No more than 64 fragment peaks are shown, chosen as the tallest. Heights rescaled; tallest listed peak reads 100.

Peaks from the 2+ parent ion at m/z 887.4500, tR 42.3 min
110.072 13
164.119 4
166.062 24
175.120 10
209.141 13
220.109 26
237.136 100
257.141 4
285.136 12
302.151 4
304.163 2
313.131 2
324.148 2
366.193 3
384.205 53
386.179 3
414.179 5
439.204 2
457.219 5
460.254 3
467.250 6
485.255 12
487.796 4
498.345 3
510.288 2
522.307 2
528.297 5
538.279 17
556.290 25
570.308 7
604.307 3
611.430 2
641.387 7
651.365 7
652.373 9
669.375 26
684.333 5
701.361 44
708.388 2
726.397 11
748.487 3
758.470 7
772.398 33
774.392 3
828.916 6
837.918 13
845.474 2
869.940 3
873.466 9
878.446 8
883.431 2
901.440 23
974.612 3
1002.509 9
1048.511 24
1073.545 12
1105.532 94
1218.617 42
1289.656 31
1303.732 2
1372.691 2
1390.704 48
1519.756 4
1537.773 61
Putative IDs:
1. VHFTALGFEAPGSGVER	0.99
Modifications: none
Formula: C80H120N22O24
Calculated monoisotopic mass: 1772.8846 Da
Error: +0.5 ppm
Intensity explained: 85%
Bond coverage: 14 of 16
From protein: m7GpppX diphosphatase (DCPS, Q96C86)
Protein positions: 278-294
Stretches of unproven order: G12-S13, G14-V15
Explained peaks: 175.12 = y1, 304.16 = y2, 460.25 = y4, 604.31 = y6, 701.36 = y7, 772.40 = y8, 901.44 = y9, 1048.51 = y10, 1105.53 = y11, 1218.62 = y12, 1289.66 = y13, 1390.70 = y14, 1537.77 = y15, 837.92 = y16^2, 237.14 = b2, 384.21 = b3, 485.26 = b4, 556.29 = b5, 669.38 = b6, 726.40 = b7, 873.47 = b8, 1002.51 = b9, 1073.55 = b10, 684.33 = y7-NH3, 883.43 = y9-H2O, 1372.69 = y14-H2O, 1519.76 = y15-H2O, 828.92 = y16-H2O^2, 366.19 = b3-H2O, 538.28 = b5-H2O, 651.37 = b6-H2O, 708.39 = b7-H2O, 209.14 = a2, 528.30 = a5, 845.47 = a8, 878.45 = precursor-H2O^2, 257.14 = int HF-CO, 285.14 = int HF, 457.22 = int HFTA, 110.07 = imm(H)

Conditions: Taxon: Homo sapiens. Peptides were fragmented with HCD.